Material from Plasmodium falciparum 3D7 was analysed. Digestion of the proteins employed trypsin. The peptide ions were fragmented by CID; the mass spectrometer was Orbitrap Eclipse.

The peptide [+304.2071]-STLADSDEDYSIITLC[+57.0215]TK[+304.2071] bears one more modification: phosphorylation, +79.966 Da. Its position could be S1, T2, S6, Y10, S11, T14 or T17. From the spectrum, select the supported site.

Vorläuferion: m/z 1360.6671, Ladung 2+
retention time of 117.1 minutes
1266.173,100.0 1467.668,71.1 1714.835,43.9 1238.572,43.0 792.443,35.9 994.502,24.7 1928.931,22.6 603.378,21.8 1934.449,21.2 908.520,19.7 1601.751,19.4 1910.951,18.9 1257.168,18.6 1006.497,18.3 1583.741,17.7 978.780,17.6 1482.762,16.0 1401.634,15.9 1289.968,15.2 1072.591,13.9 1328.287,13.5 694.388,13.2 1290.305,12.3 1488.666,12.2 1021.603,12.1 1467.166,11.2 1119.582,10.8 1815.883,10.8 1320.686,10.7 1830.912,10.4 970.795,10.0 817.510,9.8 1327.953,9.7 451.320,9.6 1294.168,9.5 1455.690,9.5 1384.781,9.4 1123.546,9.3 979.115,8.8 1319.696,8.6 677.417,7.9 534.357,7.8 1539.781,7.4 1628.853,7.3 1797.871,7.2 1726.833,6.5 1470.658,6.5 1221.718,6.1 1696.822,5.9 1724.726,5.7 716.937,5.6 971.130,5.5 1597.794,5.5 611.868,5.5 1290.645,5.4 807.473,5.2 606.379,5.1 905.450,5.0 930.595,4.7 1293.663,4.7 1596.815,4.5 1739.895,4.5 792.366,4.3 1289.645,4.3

The assignment to T17 agrees with y3 at 792.366, y4 at 905.450 and b14 at 1815.883, while the assignment to T14 does not. The site that agrees with y5 at 1006.497, b12 at 1601.751 and b13 at 1714.835 is T17 and not S11. The modification must be on T17, not on Y10, to fit y5 at 1006.497, b12 at 1601.751 and b13 at 1714.835. T17 bears the modification, and the peptide is [+304.2071]-STLADSDEDYSIITLC[+57.0215]T[+79.9663]K[+304.2071].

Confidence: high
Peak identities: y1 451.320 | y2-H3PO4 534.357 | b3 606.379 | b4 677.417 | y3-H3PO4 694.388 | y3 792.366 | b5 792.443 | y4-H3PO4 807.473 | y4 905.450 | y5-H3PO4 908.520 | b7 994.502 | y5 1006.497 | y6-H3PO4 1021.603 | y6 1119.582 | b8 1123.546 | y8-H3PO4 1221.718 | b9 1238.572 | y8 1319.696 | y9-H3PO4 1384.781 | b10 1401.634 | b11-H2O 1470.658 | y9 1482.762 | b11 1488.666 | b12-H2O 1583.741 | y10 1597.794 | b12 1601.751 | y11-H3PO4 1628.853 | b13-H2O 1696.822 | b13 1714.835 | y11 1726.833 | b14-H2O 1797.871 | b14 1815.883 | y13-H3PO4 1830.912 | b15-H2O 1910.951